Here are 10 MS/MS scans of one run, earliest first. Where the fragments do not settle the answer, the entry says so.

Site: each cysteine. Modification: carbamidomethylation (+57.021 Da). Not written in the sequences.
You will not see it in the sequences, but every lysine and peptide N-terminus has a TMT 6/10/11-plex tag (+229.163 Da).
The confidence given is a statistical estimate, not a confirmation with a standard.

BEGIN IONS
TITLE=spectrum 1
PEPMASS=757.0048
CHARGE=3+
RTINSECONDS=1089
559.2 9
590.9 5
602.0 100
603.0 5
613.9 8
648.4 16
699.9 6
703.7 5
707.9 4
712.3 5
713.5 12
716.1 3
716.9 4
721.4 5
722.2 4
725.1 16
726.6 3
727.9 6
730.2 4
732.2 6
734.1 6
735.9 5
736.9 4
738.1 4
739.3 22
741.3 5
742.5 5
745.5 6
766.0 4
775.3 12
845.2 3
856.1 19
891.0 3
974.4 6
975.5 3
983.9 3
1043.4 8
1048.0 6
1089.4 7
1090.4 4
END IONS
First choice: GGGGGGGGGGGGEHDENGDALAER
Estimated confidence: probable
Explained peaks:
* 856.1 = b19 2+
* 648.4 = b15 2+
* 559.2 = y5
* 1043.4 = b13
* 1089.4 = y10
* 1048.0 = b23 2+
* 590.9 = b14 2+
* 1090.4 = y10 isotope
* 845.2 = y8

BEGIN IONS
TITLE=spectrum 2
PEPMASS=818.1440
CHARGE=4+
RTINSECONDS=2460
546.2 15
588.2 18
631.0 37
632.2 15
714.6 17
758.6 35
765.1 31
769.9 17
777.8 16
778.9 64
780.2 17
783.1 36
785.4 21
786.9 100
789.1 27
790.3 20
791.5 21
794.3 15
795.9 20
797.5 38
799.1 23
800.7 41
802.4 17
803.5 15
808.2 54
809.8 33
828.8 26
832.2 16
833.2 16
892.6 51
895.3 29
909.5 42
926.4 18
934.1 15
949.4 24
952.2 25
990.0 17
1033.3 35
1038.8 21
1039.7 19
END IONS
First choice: QDDEDKAPSAVPAICQCHQDELER
Estimated confidence: probable
Explained peaks:
* 808.2 = b11 2+
* 631.0 = b7 2+
* 758.6 = b10 2+
* 828.8 = y13 2+
* 588.2 = b3
* 926.4 = y7
* 780.2 = y12 2+
* 832.2 = b5
* 546.2 = y4

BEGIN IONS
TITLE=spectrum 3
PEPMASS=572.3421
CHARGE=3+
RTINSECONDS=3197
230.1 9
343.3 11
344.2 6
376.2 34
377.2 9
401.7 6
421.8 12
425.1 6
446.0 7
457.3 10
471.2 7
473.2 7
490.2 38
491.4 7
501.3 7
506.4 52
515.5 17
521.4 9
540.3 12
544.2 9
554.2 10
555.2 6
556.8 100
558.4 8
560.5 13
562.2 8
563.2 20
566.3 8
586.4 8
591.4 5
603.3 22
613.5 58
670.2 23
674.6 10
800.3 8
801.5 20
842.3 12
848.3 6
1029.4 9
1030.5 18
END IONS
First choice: EEVVGVAQAINK
Estimated confidence: secure
Explained peaks:
* 556.8 = b9 2+
* 613.5 = b10 2+
* 490.2 = y2
* 376.2 = y1
* 603.3 = y3
* 515.5 = y8 2+
* 421.8 = b6 2+
* 842.3 = b6
* 457.3 = b7 2+
* 674.6 = y4
* 1029.4 = y8
* 521.4 = b8 2+
* 377.2 = y1 isotope
* 566.3 = precursor-H2O 3+
* 473.2 = y2-NH3
* 401.7 = y5 2+

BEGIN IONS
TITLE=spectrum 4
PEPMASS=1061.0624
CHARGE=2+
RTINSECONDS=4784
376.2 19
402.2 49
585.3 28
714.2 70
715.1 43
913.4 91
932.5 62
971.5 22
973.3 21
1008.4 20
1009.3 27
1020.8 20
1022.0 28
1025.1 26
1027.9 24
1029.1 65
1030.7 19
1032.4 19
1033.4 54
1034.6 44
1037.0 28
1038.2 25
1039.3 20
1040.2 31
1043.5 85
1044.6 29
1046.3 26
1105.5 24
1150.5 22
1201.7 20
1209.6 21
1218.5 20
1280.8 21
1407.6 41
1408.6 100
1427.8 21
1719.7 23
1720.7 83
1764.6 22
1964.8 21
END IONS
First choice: QNLEPLFEQYINDLR
Estimated confidence: uncertain
Explained peaks:
* 714.2 = b4
* 1033.4 = y8-NH3
* 1034.6 = y8-NH3 isotope
* 1407.6 = y11
* 585.3 = b3
* 1032.4 = y8-H2O

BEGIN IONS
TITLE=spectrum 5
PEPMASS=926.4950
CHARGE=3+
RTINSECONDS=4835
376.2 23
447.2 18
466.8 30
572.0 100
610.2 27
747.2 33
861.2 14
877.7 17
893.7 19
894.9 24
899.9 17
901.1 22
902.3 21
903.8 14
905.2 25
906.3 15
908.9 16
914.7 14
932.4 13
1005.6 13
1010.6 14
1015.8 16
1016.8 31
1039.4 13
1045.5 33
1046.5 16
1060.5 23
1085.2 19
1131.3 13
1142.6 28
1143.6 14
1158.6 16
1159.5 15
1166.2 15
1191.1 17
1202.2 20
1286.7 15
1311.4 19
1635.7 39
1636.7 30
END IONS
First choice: NNQFQALLQYADPLNAHYAK
Estimated confidence: secure
Explained peaks:
* 572.0 = y8 2+
* 1635.7 = b12
* 1045.5 = y7 or b7
* 747.2 = y4
* 1636.7 = b12 isotope
* 466.8 = y6 2+ or b6 2+
* 1142.6 = y8
* 610.2 = y3
* 376.2 = y1
* 447.2 = y2
* 1158.6 = b8
* 1159.5 = b8 isotope
* 1166.2 = b18 2+
* 1286.7 = b9
* 1143.6 = y8 isotope
* 932.4 = y6 or b6

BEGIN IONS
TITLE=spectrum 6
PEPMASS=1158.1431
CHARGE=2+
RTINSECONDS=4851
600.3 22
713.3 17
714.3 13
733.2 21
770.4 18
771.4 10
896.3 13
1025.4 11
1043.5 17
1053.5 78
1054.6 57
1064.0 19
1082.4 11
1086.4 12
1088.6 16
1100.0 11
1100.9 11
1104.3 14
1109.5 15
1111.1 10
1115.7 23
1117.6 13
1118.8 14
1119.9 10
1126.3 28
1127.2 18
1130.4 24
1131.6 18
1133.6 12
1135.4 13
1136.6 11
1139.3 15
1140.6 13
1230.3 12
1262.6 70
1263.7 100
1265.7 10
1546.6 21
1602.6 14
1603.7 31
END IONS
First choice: LEQLGPGEPPPVLLLQDDR
Estimated confidence: uncertain
Explained peaks:
* 1053.5 = b8
* 1262.6 = y11
* 1054.6 = b8 isotope
* 600.3 = b3
* 770.4 = b5
* 713.3 = b4
* 1602.6 = y15
* 1133.6 = b9-NH3
* 1025.4 = a8
* 771.4 = b5 isotope

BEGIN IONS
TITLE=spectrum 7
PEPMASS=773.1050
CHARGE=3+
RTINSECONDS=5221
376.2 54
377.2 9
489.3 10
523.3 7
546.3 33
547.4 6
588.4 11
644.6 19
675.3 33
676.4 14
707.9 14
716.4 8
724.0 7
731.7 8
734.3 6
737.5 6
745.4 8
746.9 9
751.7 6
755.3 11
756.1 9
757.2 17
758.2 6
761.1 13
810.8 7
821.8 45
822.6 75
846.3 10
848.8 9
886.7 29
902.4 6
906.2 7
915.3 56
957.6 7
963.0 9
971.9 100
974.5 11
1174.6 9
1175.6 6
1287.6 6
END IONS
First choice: DTSSLLQAELQQVEGLK
Estimated confidence: secure
Explained peaks:
* 971.9 = b16 2+
* 915.3 = b15 2+
* 376.2 = y1
* 821.8 = b13 2+
* 546.3 = y3
* 675.3 = y4
* 886.7 = b14 2+
* 644.6 = b10 2+
* 676.4 = y4 isotope
* 974.5 = b7
* 846.3 = b6
* 489.3 = y2
* 377.2 = y1 isotope
* 963.0 = b16-H2O 2+ or b16-NH3 2+
* 1174.6 = b9
* 523.3 = b8 2+
* 547.4 = y3 isotope
* 902.4 = y6
* 1287.6 = b10
* 1175.6 = b9 isotope

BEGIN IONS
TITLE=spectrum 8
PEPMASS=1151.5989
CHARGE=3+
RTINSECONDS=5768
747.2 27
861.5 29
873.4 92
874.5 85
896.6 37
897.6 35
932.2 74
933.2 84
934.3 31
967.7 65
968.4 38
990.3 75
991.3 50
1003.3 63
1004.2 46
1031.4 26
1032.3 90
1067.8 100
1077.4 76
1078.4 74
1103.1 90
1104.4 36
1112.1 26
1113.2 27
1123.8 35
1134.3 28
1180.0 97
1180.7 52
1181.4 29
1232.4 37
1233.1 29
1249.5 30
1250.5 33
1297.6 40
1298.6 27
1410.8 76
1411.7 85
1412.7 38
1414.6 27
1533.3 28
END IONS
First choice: SNLESIPLTLLPAAAAAAAGAATASGGEEGGGSAGGR
Estimated confidence: uncertain
Explained peaks:
* 873.4 = b6
* 1103.1 = b22 2+
* 1077.4 = y13
* 1410.8 = b11
* 990.3 = y12
* 967.7 = b18 2+
* 1003.3 = b19 2+
* 991.3 = y12 isotope
* 1297.6 = b10
* 1232.4 = b25 2+ or y15-NH3
* 1249.5 = y15
* 1233.1 = y30-H2O 2+
* 1298.6 = b10 isotope
* 747.2 = y9
* 1031.4 = b20 2+

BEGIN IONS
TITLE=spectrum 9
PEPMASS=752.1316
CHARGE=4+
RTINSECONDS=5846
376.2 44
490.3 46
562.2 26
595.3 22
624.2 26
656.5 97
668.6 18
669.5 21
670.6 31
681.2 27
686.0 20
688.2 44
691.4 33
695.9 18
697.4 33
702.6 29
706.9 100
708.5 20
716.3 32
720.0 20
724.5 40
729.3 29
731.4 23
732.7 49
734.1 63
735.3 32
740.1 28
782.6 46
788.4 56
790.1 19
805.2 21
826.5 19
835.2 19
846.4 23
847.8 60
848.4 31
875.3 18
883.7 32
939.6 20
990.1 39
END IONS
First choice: ALLELQEYFGSLTPPGAGEDPSGQGSR
Estimated confidence: uncertain
Explained peaks:
* 706.9 = y15 2+
* 656.5 = y14 2+ or b4
* 688.2 = y7
* 848.4 = b13 2+
* 826.5 = y18-H2O 2+

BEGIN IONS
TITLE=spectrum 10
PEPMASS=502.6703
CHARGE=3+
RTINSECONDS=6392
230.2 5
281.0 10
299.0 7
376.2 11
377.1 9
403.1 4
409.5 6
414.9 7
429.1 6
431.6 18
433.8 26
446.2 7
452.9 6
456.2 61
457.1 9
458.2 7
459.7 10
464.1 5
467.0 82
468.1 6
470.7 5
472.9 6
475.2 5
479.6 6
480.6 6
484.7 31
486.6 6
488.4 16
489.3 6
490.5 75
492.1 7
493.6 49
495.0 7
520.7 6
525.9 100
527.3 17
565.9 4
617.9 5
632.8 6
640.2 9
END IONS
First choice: LLLALLLAPSPR
Estimated confidence: probable
Explained peaks:
* 525.9 = y10 2+ or b8 2+
* 490.5 = b7 2+
* 456.2 = y4
* 433.8 = y8 2+ or b6 2+
* 527.3 = y5
* 457.1 = y4 isotope
* 640.2 = y6 or b4

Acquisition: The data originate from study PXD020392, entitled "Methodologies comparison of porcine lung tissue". Sample source (organism): Sus scrofa domesticus. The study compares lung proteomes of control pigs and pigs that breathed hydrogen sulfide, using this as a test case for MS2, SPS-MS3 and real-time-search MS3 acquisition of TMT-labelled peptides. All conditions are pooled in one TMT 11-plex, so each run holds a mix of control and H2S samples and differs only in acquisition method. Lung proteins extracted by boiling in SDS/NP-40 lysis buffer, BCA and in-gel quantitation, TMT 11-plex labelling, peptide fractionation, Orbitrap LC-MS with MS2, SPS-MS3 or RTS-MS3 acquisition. Sample details: material: lung tissue; tmt mix: control and hydrogen sulfide inhalation lung samples; fraction: fraction 4. Enzyme used for proteolysis: trypsin. Fragmentation by CID; spectra measured on Orbitrap Fusion Lumos. Low-resolution MS/MS; allow 0.5 m/z on fragment masses.